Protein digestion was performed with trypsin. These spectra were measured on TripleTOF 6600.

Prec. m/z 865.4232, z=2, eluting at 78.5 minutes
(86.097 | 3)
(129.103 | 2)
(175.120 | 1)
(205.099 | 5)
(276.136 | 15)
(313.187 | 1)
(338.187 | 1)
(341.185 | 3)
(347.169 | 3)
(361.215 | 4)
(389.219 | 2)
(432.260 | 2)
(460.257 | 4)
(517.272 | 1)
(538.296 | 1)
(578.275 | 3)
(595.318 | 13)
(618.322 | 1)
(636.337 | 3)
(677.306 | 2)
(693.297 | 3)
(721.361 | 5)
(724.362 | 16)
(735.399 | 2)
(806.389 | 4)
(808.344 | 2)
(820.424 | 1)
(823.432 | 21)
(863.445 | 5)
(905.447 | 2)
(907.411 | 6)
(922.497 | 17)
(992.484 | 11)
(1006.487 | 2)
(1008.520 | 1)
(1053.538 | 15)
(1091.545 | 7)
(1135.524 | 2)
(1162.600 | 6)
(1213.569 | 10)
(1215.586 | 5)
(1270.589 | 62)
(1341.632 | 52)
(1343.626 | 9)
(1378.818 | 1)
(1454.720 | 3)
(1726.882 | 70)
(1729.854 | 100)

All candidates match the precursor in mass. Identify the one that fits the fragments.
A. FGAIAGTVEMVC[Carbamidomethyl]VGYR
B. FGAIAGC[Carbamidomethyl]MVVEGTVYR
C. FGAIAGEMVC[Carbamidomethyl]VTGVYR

(B)
In terms of matched b and y ions, the counts are 12 for A, 22 for B and 13 for C.

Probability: 0.99
Fragment ions:
- 1270.589: y11
- 1341.632: y12
- 823.432: y7
- 922.497: y8
- 724.362: y6
- 276.136: b3
- 1053.538: y9
- 595.318: y5
- 1213.569: y10
- 907.411: b9
- 205.099: b2
- 460.257: b5
- 806.389: y7-17
- 1454.720: y13
- 86.097: imm L/I
- 808.344: b8
- 1135.524: b11
- 1006.487: b10
- 432.260: a5
- 389.219: b4
- 677.306: b7
- 517.272: b6
- 313.187: internal GAIA
- 175.120: y1
- 538.296: y4
- 338.187: y2